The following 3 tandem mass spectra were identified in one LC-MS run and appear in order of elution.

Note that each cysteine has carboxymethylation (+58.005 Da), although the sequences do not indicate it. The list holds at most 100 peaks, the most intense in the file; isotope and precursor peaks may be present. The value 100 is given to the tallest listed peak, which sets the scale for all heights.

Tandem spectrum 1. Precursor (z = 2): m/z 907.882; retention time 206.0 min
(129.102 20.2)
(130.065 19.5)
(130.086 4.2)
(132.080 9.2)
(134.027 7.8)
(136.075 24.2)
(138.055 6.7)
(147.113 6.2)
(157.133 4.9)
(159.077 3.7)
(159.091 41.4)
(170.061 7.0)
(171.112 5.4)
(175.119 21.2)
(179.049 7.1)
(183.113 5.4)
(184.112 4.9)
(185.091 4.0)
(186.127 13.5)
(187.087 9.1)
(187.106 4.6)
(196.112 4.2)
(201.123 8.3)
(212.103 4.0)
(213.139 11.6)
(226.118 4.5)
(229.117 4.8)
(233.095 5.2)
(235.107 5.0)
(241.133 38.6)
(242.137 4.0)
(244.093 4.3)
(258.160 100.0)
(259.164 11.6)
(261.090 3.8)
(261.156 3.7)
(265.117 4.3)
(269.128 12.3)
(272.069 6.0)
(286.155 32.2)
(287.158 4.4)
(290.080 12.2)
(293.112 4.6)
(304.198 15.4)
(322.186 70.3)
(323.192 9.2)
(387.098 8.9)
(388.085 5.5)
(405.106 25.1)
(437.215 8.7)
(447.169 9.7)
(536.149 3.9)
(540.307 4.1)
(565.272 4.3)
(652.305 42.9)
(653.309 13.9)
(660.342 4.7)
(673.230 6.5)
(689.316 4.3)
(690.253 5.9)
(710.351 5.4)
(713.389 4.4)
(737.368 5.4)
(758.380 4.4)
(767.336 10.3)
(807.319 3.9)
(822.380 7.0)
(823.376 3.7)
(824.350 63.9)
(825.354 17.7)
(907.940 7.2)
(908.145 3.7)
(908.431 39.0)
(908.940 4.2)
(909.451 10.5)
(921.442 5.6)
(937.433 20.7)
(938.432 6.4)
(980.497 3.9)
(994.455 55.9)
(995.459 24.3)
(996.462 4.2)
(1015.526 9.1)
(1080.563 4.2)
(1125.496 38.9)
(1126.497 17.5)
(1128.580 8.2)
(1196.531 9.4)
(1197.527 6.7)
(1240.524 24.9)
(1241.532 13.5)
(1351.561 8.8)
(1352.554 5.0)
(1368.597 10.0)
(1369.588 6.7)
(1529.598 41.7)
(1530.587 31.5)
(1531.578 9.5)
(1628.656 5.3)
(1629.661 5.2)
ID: WVCQDMGLGDSQDFR [99%]
Cleavages seen: 14 of 14 | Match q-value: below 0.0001
Identified fragments: 159.091 (imm W), 171.112 (internal-GL), 175.119 (y1), 233.095 (internal-VC-CO), 244.093 (internal-QD), 258.160 (a2), 259.164 (a2+i), 261.090 (internal-VC), 286.155 (b2), 287.158 (b2+i), 290.080 (internal-CQ), 322.186 (y2), 323.192 (y2+i), 405.106 (internal-CQD), 437.215 (y3), 447.169 (b3), 536.149 (internal-CQDM), 565.272 (y4), 652.305 (y5), 653.309 (y5+i), 673.230 (b5-NH3), 690.253 (b5), 767.336 (y6), 807.319 (y7-NH3), 824.350 (y7), 825.354 (y7+i), 937.433 (y8), 938.432 (y8+i), 994.455 (y9), 995.459 (y9+i), 996.462 (y9+2i), 1125.496 (y10), 1126.497 (y10+i), 1240.524 (y11), 1241.532 (y11+i), 1351.561 (y12-NH3), 1352.554 (y12-NH3+i), 1529.598 (y13), 1628.656 (y14), 1629.661 (y14+i)

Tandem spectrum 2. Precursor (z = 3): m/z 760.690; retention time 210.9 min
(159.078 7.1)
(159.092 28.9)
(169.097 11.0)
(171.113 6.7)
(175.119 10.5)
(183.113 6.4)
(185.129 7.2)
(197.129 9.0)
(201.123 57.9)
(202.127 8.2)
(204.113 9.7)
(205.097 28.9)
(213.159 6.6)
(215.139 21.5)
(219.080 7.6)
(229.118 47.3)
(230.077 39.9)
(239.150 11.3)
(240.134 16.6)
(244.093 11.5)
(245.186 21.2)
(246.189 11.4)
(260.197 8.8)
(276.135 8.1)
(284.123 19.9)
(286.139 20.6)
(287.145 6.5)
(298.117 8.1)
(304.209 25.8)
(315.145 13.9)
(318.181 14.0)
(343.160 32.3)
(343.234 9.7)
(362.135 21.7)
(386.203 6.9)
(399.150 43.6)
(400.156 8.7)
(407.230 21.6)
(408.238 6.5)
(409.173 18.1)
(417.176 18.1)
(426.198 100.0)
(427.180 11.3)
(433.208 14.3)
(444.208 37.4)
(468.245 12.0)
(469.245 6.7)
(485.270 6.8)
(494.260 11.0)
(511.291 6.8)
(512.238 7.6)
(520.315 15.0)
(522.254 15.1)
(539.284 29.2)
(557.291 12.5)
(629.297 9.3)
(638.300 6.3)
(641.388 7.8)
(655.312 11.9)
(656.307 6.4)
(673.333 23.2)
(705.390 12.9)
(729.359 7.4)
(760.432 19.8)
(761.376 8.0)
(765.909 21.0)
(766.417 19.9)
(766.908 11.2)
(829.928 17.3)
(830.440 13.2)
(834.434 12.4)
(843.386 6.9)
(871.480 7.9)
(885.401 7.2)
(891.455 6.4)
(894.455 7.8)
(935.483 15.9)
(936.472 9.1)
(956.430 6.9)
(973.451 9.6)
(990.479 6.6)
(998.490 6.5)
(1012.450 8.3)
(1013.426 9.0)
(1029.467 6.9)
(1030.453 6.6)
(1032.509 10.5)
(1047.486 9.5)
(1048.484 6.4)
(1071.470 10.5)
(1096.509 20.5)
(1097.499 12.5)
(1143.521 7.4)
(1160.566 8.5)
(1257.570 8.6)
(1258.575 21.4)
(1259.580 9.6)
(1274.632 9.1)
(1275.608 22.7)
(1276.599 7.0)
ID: WQASSLPADDLCTENAIM(ox)LK [99%]
Cleavages seen: 12 of 19 | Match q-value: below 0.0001
Identified fragments: 159.092 (imm W), 260.197 (y2), 287.145 (a2), 298.117 (b2-NH3), 315.145 (b2), 343.234 (y3-CH4SO), 407.230 (y3), 468.245 (y8(2+)), 520.315 (y4), 655.312 (b6-H2O), 656.307 (b6-NH3), 673.333 (b6), 705.390 (y6), 834.434 (y7), 871.480 (y8-CH4SO), 935.483 (y8), 956.430 (b9), 1047.486 (y19(2+)), 1071.470 (b10), 1096.509 (y9)

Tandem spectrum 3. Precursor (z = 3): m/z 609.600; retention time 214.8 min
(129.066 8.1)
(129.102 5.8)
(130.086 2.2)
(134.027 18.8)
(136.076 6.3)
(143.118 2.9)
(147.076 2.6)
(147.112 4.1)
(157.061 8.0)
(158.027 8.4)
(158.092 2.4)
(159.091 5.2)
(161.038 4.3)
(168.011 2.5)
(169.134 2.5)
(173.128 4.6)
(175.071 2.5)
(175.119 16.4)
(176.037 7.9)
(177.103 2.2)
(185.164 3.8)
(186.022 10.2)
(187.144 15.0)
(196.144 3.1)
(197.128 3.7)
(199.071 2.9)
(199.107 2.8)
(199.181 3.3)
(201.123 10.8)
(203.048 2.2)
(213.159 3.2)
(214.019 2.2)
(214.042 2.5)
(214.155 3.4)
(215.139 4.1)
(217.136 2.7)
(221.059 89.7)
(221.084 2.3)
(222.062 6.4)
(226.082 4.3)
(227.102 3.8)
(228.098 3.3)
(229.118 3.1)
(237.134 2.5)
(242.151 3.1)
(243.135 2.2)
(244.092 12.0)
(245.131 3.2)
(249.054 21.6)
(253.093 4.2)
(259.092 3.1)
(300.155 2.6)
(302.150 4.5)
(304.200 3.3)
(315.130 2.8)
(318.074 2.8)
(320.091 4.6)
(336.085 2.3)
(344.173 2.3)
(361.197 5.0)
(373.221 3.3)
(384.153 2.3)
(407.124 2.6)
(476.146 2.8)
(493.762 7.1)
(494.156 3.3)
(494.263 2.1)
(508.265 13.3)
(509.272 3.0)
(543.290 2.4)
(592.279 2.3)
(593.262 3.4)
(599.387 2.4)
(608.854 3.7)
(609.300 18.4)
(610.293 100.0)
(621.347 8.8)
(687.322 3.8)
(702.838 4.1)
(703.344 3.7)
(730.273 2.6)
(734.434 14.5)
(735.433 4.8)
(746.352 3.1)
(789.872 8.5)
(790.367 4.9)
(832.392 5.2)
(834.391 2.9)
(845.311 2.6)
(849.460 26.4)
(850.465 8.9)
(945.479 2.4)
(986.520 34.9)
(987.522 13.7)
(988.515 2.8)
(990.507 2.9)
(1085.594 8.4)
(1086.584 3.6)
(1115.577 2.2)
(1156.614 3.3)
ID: SCSSSCAVHDLIFWR [99%]
Cleavages seen: 12 of 14 | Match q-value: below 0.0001 | Protein's organism: Callithrix jacchus
Identified fragments: 147.076 (internal-SS-CO), 157.061 (internal-SS-H2O), 158.092 (y1-NH3), 159.091 (imm W), 175.071 (internal-SS), 175.119 (y1), 201.123 (internal-DL-CO), 221.059 (a2), 222.062 (a2+i), 229.118 (internal-DL), 237.134 (internal-VH), 249.054 (b2), 253.093 (internal-HD), 318.074 (b3-H2O), 320.091 (internal-SCA), 336.085 (b3), 344.173 (y2-NH3), 361.197 (y2), 407.124 (internal-SSCA), 493.762 (y7(2+)), 494.263 (y7(2+)+i), 508.265 (y3), 509.272 (y3+i), 543.290 (y8(2+)), 621.347 (y4), 702.838 (y11(2+)), 703.344 (y11(2+)+i), 734.434 (y5), 735.433 (y5+i), 746.352 (y12(2+)), 789.872 (y13(2+)), 790.367 (y13(2+)+i), 849.460 (y6), 850.465 (y6+i), 986.520 (y7), 987.522 (y7+i), 1085.594 (y8), 1156.614 (y9)

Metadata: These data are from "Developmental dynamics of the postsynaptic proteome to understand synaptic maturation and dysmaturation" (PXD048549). Species listed for the study: Callithrix jacchus and Mus musculus. Experimental condition: health: normal; time: adult; extract: postsynaptic density fraction. The peptides come from proteins digested with trypsin. Acquisition: HCD on Q Exactive HF-X.